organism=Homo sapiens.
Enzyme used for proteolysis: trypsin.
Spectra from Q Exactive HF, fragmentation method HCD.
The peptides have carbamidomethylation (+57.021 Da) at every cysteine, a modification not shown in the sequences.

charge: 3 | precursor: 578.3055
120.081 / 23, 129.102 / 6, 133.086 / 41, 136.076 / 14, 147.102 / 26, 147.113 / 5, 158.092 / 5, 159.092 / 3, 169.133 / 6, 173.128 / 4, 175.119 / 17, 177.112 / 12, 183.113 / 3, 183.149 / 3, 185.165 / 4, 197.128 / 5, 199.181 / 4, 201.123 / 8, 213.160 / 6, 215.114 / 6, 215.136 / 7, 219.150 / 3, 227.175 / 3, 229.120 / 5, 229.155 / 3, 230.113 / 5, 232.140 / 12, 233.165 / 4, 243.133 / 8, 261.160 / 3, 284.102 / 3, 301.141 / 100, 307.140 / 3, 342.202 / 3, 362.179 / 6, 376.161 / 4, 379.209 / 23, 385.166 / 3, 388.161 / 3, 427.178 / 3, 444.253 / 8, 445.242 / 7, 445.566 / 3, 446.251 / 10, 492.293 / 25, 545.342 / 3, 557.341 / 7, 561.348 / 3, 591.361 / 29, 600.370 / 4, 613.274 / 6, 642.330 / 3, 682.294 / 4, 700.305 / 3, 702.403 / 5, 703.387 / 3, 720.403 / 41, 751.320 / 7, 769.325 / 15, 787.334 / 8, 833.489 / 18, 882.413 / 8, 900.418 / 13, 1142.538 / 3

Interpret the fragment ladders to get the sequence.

With m/z 578.3055 and charge 3+, the precursor has a neutral mass of 1731.895 Da.

Beginning at water plus a proton (19.018), read the y ions from the C-terminus:
y1 175.119: +156.101 = R
y2 232.140: +57.021 = G
y3 379.209: +147.069 = F
y4 492.293: +113.084 = L/I
y5 591.361: +99.068 = V
y6 720.403: +129.042 = E
y7 833.489: +113.086 = L/I
MH+ exceeds the last y ion by 899.41, corresponding to a gap of unknown composition

The b ladder begins at 1.007 (a proton) and is read from the N-terminus:
b? 388.161: +387.154 = a gap of unknown composition
b? 613.274: +225.113 = tentatively P + Q, order unknown
b? 700.305: +87.031 = S
b? 787.334: +87.029 = S
b? 900.418: +113.084 = L/I
b? 1142.538: +242.120 = tentatively E + L/I, or K + N, or N + Q, order unknown

Putting the steps together: [387.154 Da][225.113 Da]SSLLEVLFGR. This is not a full sequence. Any L could be I.

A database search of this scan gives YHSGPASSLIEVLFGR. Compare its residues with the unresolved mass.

387.154: YHS, 387.154 by calculation
225.113: GPA, 225.111 by calculation
Calculated mass 1731.894 Da; observed 1731.895 Da.

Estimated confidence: almost certain
Peak labels:
* 720.403 = y(6)+
* 591.361 = y(5)+
* 492.293 = y(4)+
* 379.209 = y(3)+
* 120.081 = immonium F
* 833.489 = y(7)+
* 175.119 = y(1)+
* 769.325 = b(8)-H2O+
* 136.076 = immonium Y
* 900.418 = b(9)+
* 232.140 = y(2)+
* 243.133 = internal IE
* 201.123 = internal SL
* 787.334 = b(8)+
* 882.413 = b(9)-H2O+
* 213.160 = internal VL
* 215.114 = y(2)-NH3+
* 362.179 = y(3)-NH3+
* 613.274 = b(6)+
* 158.092 = y(1)-NH3+
* 229.120 = internal EV
* 173.128 = internal SL-CO
* 185.165 = internal VL-CO
* 199.181 = internal LI-CO
* 233.165 = internal LF-CO
* 682.294 = b(7)-H2O+
* 342.202 = internal IEV
* 261.160 = internal LF
* 385.166 = b(8)-H2O++
* 307.140 = b(6)++
* 227.175 = internal LI
* 700.305 = b(7)+
* 388.161 = b(3)+
* 1142.538 = b(11)+
* 183.113 = internal SL-H2O